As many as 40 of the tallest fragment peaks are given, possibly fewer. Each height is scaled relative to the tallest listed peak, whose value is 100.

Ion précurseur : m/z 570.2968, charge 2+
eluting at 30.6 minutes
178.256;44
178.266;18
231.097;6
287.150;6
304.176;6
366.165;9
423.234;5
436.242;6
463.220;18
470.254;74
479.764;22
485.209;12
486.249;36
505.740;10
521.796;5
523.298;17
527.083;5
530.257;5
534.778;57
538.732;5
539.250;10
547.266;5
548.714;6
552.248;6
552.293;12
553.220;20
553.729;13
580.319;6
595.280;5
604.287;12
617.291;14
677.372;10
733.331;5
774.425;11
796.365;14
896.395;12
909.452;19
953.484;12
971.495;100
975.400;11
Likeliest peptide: APPTRGPPPSY (0.99)
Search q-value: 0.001 | From protein: RNA-binding motif protein, X chromosome (RBMX, P38159) | Position in protein: 294-304 | Species: Homo sapiens
Peak annotations: y3 366.165, b9++ 436.242, y4 463.220, y9++ 486.249, b5 523.298, y10++ 534.778, b6 580.319, y6 617.291, b7 677.372, b8 774.425, y9-H2O 953.484, y9 971.495

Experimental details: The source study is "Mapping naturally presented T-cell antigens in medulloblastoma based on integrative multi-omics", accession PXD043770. The sample analysed here came from Homo sapiens. Sample details: material: brain tumor tissue; clinical group: medulloblastoma; extract: HLA class I immunoprecipitation (W6/32). These are peptides measured without any protease digest. Fragment spectra were generated by CID and measured on Orbitrap Fusion Lumos.